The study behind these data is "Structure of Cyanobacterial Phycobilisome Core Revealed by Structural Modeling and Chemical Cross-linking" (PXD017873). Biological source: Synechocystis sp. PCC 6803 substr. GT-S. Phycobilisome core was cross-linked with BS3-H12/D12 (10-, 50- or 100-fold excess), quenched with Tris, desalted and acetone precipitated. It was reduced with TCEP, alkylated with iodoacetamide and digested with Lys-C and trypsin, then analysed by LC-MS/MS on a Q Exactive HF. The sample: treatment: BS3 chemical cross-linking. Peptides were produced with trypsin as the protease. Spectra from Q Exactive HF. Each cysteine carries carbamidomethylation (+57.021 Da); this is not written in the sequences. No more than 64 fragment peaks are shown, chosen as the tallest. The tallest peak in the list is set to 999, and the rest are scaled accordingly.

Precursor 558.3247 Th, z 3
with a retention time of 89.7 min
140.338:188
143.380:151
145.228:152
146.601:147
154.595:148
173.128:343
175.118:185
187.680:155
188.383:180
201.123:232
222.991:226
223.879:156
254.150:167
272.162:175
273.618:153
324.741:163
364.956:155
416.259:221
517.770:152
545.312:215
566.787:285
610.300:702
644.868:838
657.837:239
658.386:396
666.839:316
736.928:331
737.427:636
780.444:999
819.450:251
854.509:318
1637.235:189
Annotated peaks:
- y15^2+, 780.44
- y12^2+, 644.87
- y6, 658.39
- a2, 173.13
- y14^2+, 736.93
- y8, 854.51
- b8, 819.45
- b2, 201.12
- y4, 416.26
- y5, 545.31
- y1, 175.12
- b3, 272.16
- b3-H2O, 254.15
Candidate: ISAIAELVPVLEAVAR plus a sodium ion in place of a proton (+21.982 Da), site not determined
Match probability: 90%
Next best: none
Protein match: Chaperonin GroEL 2 (groEL2, P22034)
Location: 225-240